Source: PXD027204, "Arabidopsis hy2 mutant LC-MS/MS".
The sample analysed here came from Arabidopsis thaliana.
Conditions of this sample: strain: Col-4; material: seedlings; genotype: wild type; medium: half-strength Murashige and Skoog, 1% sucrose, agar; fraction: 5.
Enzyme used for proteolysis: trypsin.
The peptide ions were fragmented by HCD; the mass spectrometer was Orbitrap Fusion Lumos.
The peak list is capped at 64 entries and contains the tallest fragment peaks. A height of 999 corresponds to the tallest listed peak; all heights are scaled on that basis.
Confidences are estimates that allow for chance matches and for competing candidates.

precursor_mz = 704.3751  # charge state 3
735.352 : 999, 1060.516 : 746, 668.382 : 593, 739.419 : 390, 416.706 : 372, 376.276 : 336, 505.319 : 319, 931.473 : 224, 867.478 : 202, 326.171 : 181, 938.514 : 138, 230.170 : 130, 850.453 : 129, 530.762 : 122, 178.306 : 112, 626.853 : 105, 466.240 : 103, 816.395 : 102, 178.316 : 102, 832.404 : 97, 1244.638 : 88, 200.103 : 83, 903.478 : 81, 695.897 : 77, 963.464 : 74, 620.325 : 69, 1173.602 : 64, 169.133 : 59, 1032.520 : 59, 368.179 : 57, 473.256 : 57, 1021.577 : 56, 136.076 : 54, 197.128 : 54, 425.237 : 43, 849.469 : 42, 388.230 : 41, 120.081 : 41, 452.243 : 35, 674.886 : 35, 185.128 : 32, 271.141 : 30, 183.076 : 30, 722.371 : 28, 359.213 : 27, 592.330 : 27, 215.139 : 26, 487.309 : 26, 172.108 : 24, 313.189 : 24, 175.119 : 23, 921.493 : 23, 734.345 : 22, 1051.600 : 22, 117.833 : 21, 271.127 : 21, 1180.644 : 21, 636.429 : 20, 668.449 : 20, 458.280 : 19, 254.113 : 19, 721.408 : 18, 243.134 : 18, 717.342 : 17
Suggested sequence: [TMT6plex]-ENFDPVEIAQAYEK[TMT6plex]
Confidence: 0.99
Elemental formula: C90[13C]8H149N19[15N]2O30 | Calculated monoisotopic mass: 2110.0988 Da | Precursor mass error: +2.2 ppm | Matched intensity: 78% | Bond coverage: 13 of 13 | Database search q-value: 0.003 | Order not fixed by the main ion series: none
Marked peaks: imm(F) at 120.08, imm(Y) at 136.08, internal PV-CO at 169.13, internal AQ-CO at 172.11, internal IA at 185.13, internal PV at 197.13, internal AQ at 200.10, internal EI-CO at 215.14, cleaved tag at 230.17, internal EI at 243.13, internal AQA at 271.14, internal IAQ at 313.19, internal PVE at 326.17, b1 at 359.21, y1 at 376.28, y5-H2O(2+) at 425.24, b2 at 473.26, y2-H2O at 487.31, y2 at 505.32, a3 at 592.33, b3 at 620.33, y3 at 668.38, b4-H2O at 717.34, y4-H2O at 721.41, b4 at 735.35, y4 at 739.42, b5 at 832.40, y5-H2O at 849.47, y5-NH3 at 850.45, y5 at 867.48, a6 at 903.48, y6-NH3 at 921.49, b6 at 931.47, y6 at 938.51, a7 at 1032.52, y7 at 1051.60, b7 at 1060.52, b8 at 1173.60, y8 at 1180.64, b9 at 1244.64